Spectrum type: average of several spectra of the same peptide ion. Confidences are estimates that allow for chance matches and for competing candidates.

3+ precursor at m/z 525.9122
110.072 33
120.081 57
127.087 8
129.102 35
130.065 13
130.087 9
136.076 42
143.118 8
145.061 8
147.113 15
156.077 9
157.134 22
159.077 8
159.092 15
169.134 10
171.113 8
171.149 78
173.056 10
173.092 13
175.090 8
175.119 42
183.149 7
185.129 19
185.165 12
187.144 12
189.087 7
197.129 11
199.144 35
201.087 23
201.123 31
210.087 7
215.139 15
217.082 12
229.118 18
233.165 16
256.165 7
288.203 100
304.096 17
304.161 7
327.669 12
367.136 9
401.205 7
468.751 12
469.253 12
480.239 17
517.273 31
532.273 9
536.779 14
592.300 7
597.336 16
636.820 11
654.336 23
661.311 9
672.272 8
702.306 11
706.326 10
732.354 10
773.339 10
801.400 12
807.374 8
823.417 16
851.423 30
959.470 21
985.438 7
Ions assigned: 175.119 (y1 +R), 288.203 (y2 +L), 517.273 (y5 +GGD), 654.336 (y6 +H), 327.669 (y6++), 801.400 (y7 +F), 401.205 (y7++), 959.470 (y9 +GT), 480.239 (y9++), 536.779 (y10++ +I), 636.820 (y12++ +AE), 173.056 (b2 +DG), 304.096 (b3 +M), 592.300 (y11-H2O++), 145.061 (a2), 367.136 (internal HGGD), 110.072 (imm H), 120.081 (imm F)
Interpretation: DGMAEIGTFHGGDLR (prob. 0.99)
PTMs: none | Formula: C66H102N20O23S | Calculated monoisotopic mass: 1574.7147 Da | Bonds covered: 9 of 14 | Source protein: Periplasmic alpha-amylase (malS, P25718) | Location: 215-229 | Organism: Escherichia coli | Residues the ladder does not order: D1-G2, A4-E5, G7-T8, G11-D13

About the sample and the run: This one is from Escherichia coli. Fragmentation: HCD.